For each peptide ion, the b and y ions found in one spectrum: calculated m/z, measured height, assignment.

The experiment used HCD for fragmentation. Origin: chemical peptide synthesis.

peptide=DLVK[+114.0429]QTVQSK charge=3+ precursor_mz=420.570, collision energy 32
147.113 ... 559 "y1"
229.118 ... 999 "b2"
231.140 ... 30 "y4^2"
234.145 ... 649 "y2"
328.187 ... 60 "b3"
362.203 ... 569 "y3"
449.753 ... 110 "b7^2"
461.272 ... 480 "y4"
466.762 ... 350 "y7^2"
516.296 ... 180 "y8^2"
562.320 ... 759 "y5"
572.838 ... 50 "y9^2"
690.378 ... 579 "y6"
932.516 ... 110 "y7"

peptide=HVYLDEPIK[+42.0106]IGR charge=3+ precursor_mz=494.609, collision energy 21
175.119 ... 10 "y1"
232.140 ... 120 "y2"
237.135 ... 50 "b2"
258.169 ... 60 "y4^2"
345.224 ... 280 "y3"
363.237 ... 999 "y6^2"
379.179 ... 60 "b6^2"
400.198 ... 60 "b3"
427.706 ... 150 "b7^2"
513.282 ... 100 "b4"
515.330 ... 569 "y4"
569.301 ... 50 "b9^2"
628.309 ... 250 "b5"
628.414 ... 140 "y5"
725.467 ... 320 "y6"
757.352 ... 739 "b6"
967.488 ... 70 "b8"
1137.594 ... 10 "b9"

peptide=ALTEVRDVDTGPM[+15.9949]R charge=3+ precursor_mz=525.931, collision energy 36
175.119 ... 210 "y1"
185.128 ... 539 "b2"
210.107 ... 80 "y3^2"
238.618 ... 60 "y4^2"
286.176 ... 60 "b3"
289.142 ... 30 "y5^2"
322.154 ... 20 "y2"
419.207 ... 160 "y3"
476.229 ... 210 "y4"
500.259 ... 60 "b9^2"
514.287 ... 240 "b5"
531.753 ... 60 "y9^2"
577.276 ... 460 "y5"
581.288 ... 450 "y10^2"
645.809 ... 250 "y11^2"
692.303 ... 140 "y6"
696.333 ... 999 "y12^2"
701.338 ... 200 "b13^2"
752.875 ... 50 "y13^2"
785.415 ... 50 "b7"
791.372 ... 30 "y7"
906.399 ... 40 "y8"
999.511 ... 50 "b9"

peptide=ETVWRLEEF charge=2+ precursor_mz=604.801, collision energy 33
166.086 ... 589 "y1"
231.098 ... 140 "b2"
693.357 ... 480 "y5"
879.436 ... 999 "y6"
914.473 ... 240 "b7"
978.504 ... 549 "y7"
1043.516 ... 150 "b8"

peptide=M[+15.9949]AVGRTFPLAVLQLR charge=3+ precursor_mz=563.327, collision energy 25
175.119 ... 32 "y1"
219.080 ... 202 "b2"
265.176 ... 64 "y4^2"
288.203 ... 53 "y2"
314.711 ... 85 "y5^2"
316.663 ... 21 "b6^2"
318.148 ... 159 "b3"
350.229 ... 32 "y6^2"
390.197 ... 330 "b7^2"
416.262 ... 298 "y3"
438.723 ... 500 "b8^2"
455.298 ... 553 "y8^2"
495.266 ... 489 "b9^2"
528.832 ... 11 "y9^2"
529.346 ... 755 "y4"
530.784 ... 553 "b10^2"
580.318 ... 170 "b11^2"
628.414 ... 670 "y5"
632.318 ... 64 "b6"
636.860 ... 32 "b12^2"
685.917 ... 489 "y12^2"
699.451 ... 999 "y6"
735.451 ... 648 "y13^2"
770.970 ... 170 "y14^2"
779.387 ... 744 "b7"
812.535 ... 213 "y7"
909.588 ... 276 "y8"
989.524 ... 106 "b9"
1060.561 ... 170 "b10"
1159.629 ... 42 "b11"

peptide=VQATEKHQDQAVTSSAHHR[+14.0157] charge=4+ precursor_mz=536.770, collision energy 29
189.135 ... 40 "y1"
228.134 ... 230 "b2"
232.130 ... 40 "y3^2"
299.171 ... 40 "b3"
311.164 ... 20 "y5^2"
326.194 ... 60 "y2"
354.680 ... 40 "y6^2"
405.204 ... 90 "y7^2"
454.738 ... 20 "y8^2"
463.252 ... 70 "y3"
490.257 ... 40 "y9^2"
496.575 ... 50 "y13^3"
519.254 ... 20 "b9^2"
534.290 ... 40 "y4"
539.273 ... 70 "y14^3"
554.286 ... 60 "y10^2"
582.287 ... 50 "y15^3"
611.800 ... 20 "y11^2"
615.970 ... 210 "y16^3"
618.802 ... 20 "b11^2"
621.322 ... 50 "y5"
639.649 ... 999 "y17^3"
668.336 ... 20 "b12^2"
675.829 ... 50 "y12^2"
682.335 ... 80 "y18^3"
708.354 ... 110 "y6"
744.359 ... 120 "y13^2"
809.401 ... 210 "y7"
908.470 ... 20 "y8"

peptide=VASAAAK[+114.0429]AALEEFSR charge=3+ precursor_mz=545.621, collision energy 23
171.113 ... 260 "b2"
175.119 ... 10 "y1"
258.145 ... 40 "b3"
262.151 ... 20 "y2"
329.182 ... 20 "b4"
334.156 ... 10 "y5^2"
390.698 ... 30 "y6^2"
400.219 ... 40 "b5"
409.219 ... 70 "y3"
426.217 ... 10 "y7^2"
428.238 ... 20 "b9^2"
471.256 ... 30 "b6"
484.780 ... 20 "b10^2"
538.262 ... 120 "y4"
549.301 ... 20 "b11^2"
582.804 ... 70 "y9^2"
613.822 ... 10 "b12^2"
618.323 ... 180 "y10^2"
653.841 ... 220 "y11^2"
667.305 ... 200 "y5"
689.360 ... 150 "y12^2"
713.394 ... 20 "b7"
732.876 ... 999 "y13^2"
768.394 ... 310 "y14^2"
780.389 ... 130 "y6"
784.431 ... 10 "b8"
851.426 ... 80 "y7"
855.468 ... 40 "b9"
922.463 ... 90 "y8"
968.552 ... 10 "b10"
1164.601 ... 10 "y9"

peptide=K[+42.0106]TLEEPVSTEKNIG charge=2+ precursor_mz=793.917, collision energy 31
189.123 ... 70 "y2"
272.160 ... 809 "b2"
303.166 ... 30 "y3"
385.245 ... 410 "b3"
431.261 ... 220 "y4"
472.756 ... 30 "y9^2"
514.287 ... 370 "b4"
560.304 ... 130 "y5"
643.330 ... 380 "b5"
661.352 ... 100 "y6"
699.859 ... 220 "b12^2"
748.384 ... 290 "y7"
756.401 ... 340 "b13^2"
839.451 ... 120 "b7"
847.452 ... 30 "y8"
926.483 ... 100 "b8"
944.505 ... 999 "y9"
1073.547 ... 270 "y10"
1156.573 ... 40 "b10"
1202.590 ... 230 "y11"
1315.674 ... 320 "y12"
1398.711 ... 30 "b12"
1416.722 ... 130 "y13"

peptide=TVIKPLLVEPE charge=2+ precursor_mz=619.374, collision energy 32
148.060 ... 70 "y1"
201.123 ... 80 "b2"
245.113 ... 999 "y2"
314.207 ... 20 "b3"
652.439 ... 30 "b6"
765.523 ... 60 "b7"
864.592 ... 50 "b8"
993.634 ... 80 "b9"

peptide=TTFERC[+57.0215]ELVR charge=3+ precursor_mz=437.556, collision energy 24
175.119 ... 20 "y1"
203.103 ... 120 "b2"
274.187 ... 10 "y2"
387.271 ... 20 "y3"
416.727 ... 40 "y6^2"
481.248 ... 130 "y7^2"
554.782 ... 999 "y8^2"
605.306 ... 280 "y9^2"

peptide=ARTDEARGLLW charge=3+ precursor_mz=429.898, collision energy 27
205.097 ... 200 "y1"
318.181 ... 20 "y2"
400.704 ... 20 "b7^2"
429.215 ... 50 "b8^2"
444.220 ... 30 "b4"
485.757 ... 420 "b9^2"
542.299 ... 999 "b10^2"
573.263 ... 30 "b5"